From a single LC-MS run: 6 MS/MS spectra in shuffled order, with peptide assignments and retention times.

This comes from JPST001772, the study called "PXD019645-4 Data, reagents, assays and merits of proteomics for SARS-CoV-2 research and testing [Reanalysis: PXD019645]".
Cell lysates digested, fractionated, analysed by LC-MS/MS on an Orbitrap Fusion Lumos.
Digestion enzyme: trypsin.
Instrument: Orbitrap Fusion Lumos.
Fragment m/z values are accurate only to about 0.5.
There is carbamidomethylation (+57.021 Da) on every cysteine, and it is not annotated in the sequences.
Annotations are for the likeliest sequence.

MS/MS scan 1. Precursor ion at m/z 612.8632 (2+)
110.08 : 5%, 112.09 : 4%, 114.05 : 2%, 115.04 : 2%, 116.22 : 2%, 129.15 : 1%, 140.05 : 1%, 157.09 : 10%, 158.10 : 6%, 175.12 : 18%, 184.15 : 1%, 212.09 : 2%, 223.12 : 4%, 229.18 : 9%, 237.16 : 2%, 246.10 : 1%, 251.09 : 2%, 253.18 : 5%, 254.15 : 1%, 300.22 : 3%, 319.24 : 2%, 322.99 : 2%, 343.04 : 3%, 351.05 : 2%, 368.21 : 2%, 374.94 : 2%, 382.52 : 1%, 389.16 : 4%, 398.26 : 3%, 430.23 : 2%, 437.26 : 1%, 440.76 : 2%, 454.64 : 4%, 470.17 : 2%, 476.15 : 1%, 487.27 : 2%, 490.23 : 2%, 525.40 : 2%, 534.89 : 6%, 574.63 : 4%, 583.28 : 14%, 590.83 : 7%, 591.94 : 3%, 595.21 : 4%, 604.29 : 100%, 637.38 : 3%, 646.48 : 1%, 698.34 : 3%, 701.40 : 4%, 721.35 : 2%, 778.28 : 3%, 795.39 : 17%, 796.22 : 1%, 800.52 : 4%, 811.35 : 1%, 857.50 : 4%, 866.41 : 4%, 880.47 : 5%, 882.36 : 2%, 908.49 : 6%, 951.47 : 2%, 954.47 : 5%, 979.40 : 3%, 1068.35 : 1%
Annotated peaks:
* 157.09 = y1-18
* 175.12 = y1
* 229.18 = y2-17
* 237.16 = b2-17
* 246.10 = y2
* 300.22 = y3-17
* 430.23 = y4
* 487.27 = y5
* 534.89 = y11^2
* 604.29 = precursor-18^2
* 637.38 = b6
* 701.40 = y7
* 795.39 = b8
* 796.22 = b8 isotope
* 800.52 = y8
* 857.50 = y9
* 880.47 = a9
* 908.49 = b9
* 954.47 = y10-17
* 979.40 = b10
Plausible peptides:
1. RPNGVITGLAAR	secure
Elution time: 6.2 minutes

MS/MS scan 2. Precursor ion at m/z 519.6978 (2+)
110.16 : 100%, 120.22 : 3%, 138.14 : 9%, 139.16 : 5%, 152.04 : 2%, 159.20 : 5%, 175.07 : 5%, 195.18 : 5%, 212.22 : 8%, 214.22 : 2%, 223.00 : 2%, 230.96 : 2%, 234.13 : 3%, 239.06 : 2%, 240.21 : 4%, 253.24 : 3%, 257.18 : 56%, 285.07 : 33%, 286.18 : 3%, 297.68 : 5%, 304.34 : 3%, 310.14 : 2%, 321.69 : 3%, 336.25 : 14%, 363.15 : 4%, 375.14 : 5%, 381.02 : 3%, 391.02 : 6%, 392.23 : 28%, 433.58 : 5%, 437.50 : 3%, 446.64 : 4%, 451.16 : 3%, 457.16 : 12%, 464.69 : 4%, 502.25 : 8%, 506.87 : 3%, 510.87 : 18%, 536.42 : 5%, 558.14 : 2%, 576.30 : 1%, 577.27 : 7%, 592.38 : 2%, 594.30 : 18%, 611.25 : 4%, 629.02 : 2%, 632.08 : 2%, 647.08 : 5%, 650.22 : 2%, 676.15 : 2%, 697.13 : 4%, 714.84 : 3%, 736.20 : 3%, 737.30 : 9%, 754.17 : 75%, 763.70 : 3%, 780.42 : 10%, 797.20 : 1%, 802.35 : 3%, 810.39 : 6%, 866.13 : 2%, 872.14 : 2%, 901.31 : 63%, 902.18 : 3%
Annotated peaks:
* 175.07 = y1
* 257.18 = a2
* 285.07 = b2
* 297.68 = y5^2
* 375.14 = y3-17
* 392.23 = y3
* 451.16 = y7^2
* 510.87 = precursor-18^2
* 577.27 = y5-17
* 594.30 = y5
* 736.20 = y6-18
* 737.30 = y6-17
* 754.17 = y6
* 901.31 = y7
* 902.18 = y7 isotope
Plausible peptides:
1. HFCSDCGR	secure
Elution time: 2.3 minutes

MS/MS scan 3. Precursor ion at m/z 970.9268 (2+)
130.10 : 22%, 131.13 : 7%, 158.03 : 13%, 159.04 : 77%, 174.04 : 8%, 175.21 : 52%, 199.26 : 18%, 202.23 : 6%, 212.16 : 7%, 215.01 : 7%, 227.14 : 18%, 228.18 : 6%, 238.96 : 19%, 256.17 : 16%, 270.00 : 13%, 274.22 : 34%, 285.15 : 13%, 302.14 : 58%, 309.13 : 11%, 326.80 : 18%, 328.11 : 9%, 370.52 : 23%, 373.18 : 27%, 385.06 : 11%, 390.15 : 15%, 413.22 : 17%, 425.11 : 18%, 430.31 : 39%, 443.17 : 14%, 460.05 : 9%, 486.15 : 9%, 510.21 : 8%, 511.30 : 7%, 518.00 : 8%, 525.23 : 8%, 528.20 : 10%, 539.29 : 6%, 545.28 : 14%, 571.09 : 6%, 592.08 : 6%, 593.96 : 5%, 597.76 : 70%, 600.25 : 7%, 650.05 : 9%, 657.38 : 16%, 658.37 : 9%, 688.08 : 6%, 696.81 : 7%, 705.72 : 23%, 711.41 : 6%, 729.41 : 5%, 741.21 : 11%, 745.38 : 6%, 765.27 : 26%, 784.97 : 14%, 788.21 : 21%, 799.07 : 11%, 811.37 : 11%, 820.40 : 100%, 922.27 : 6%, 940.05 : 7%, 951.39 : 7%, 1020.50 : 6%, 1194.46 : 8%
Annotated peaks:
* 158.03 = y1-17
* 175.21 = y1
* 274.22 = a2
* 285.15 = b2-17
* 302.14 = b2
* 373.18 = b3
* 413.22 = y3-17
* 430.31 = y3
* 443.17 = b4-17
* 545.28 = y4
* 597.76 = y9^2
* 600.25 = b6-18
* 657.38 = y5-17
* 658.37 = y5-17 isotope
* 696.81 = y11-18^2
* 729.41 = b7-18
* 784.97 = y13^2
* 811.37 = y14-18^2
* 820.40 = y14^2
* 951.39 = y7-17
* 1194.46 = y9
Plausible peptides:
1. WDASASEPEYMEDVRR	secure
Elution time: 8.8 minutes

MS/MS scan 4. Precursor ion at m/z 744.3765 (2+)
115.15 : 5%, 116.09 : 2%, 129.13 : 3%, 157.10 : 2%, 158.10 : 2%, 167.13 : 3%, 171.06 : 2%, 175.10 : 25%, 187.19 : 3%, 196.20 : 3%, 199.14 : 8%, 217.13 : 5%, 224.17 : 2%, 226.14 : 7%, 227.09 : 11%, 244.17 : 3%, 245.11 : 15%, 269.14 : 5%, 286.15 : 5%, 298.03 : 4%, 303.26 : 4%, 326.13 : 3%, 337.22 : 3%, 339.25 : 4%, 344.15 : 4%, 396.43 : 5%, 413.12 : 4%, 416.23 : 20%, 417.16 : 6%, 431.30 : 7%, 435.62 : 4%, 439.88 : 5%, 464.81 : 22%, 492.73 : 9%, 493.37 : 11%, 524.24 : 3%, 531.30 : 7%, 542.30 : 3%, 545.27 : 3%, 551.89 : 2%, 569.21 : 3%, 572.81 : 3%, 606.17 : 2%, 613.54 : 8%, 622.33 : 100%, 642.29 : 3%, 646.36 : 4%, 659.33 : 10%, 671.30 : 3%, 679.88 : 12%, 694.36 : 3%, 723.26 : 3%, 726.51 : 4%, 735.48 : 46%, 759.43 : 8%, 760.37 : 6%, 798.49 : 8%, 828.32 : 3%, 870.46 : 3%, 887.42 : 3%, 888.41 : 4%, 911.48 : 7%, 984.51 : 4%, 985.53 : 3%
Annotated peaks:
* 157.10 = y1-18
* 158.10 = y1-17
* 175.10 = y1
* 217.13 = a2
* 227.09 = b2-18
* 245.11 = b2
* 286.15 = y2-17
* 303.26 = y2
* 326.13 = b3-18
* 344.15 = b3
* 413.12 = b4-18
* 416.23 = y3
* 417.16 = y3 isotope
* 431.30 = b4
* 464.81 = y7^2
* 545.27 = y4
* 572.81 = y9^2
* 622.33 = y10^2
* 642.29 = y5-17
* 659.33 = y5
* 679.88 = y11^2
* 735.48 = precursor-18^2
* 798.49 = y6-17
* 911.48 = y7-17
Plausible peptides:
1. EDVSELRNELQR	secure
Elution time: 8.1 minutes

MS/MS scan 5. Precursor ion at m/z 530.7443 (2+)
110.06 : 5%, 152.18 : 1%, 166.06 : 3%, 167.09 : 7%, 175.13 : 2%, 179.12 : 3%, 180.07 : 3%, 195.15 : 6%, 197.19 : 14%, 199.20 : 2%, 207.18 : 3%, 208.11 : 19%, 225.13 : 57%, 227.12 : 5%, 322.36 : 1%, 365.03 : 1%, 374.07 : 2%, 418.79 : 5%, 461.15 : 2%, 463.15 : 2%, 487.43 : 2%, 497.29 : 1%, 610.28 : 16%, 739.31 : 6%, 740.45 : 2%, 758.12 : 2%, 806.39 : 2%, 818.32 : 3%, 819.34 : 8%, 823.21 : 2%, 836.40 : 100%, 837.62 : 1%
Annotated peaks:
* 110.06 = imm. H
* 175.13 = y1
* 197.19 = a2
* 207.18 = b2-18
* 208.11 = b2-17
* 225.13 = b2
* 418.79 = y7^2
* 463.15 = y4
* 610.28 = y5
* 739.31 = y6
* 740.45 = y6 isotope
* 818.32 = y7-18
* 819.34 = y7-17
* 836.40 = y7
Plausible peptides:
1. SHPEFSSNR	secure
Elution time: 3.0 minutes

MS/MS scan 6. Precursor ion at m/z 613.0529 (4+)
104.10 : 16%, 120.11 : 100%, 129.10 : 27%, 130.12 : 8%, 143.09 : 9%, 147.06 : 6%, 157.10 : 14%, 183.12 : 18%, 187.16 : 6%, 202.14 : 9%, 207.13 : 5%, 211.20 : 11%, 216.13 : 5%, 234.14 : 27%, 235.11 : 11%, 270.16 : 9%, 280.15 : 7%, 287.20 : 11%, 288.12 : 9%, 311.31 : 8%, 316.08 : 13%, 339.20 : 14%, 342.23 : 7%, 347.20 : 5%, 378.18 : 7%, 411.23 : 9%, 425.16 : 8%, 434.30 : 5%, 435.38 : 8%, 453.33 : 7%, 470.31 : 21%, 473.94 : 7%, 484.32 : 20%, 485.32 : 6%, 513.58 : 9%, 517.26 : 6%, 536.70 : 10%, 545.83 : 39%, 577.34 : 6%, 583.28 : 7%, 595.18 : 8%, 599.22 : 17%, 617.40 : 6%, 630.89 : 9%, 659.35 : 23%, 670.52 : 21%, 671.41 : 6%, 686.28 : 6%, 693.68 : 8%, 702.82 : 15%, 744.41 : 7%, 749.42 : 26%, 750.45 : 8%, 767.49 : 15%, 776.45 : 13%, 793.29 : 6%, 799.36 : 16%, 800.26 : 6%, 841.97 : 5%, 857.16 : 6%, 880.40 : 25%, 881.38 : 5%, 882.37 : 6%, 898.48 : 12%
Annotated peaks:
* 104.10 = imm. M
* 120.11 = imm. F
* 129.10 = y1-18
* 147.06 = y1
* 216.13 = y2-18
* 234.14 = y2
* 316.08 = b2
* 347.20 = y3
* 411.23 = b3-18
* 484.32 = y4
* 485.32 = y4 isotope
* 517.26 = y9^2
* 545.83 = y10^2
* 599.22 = y5
* 630.89 = y12^2
* 659.35 = y13^2
* 702.82 = y14^2
* 749.42 = b6-18
* 767.49 = b6 or y15-18^2
* 776.45 = y15^2
* 799.36 = y7
* 800.26 = y7 isotope
* 841.97 = y16^2
* 880.40 = b7-18
* 881.38 = b7-18 isotope
* 898.48 = b7 or y17^2
Plausible peptides:
1. EWIKPIMFSGGIGSM[+15.9949]EADHISK	secure
Elution time: 11.5 minutes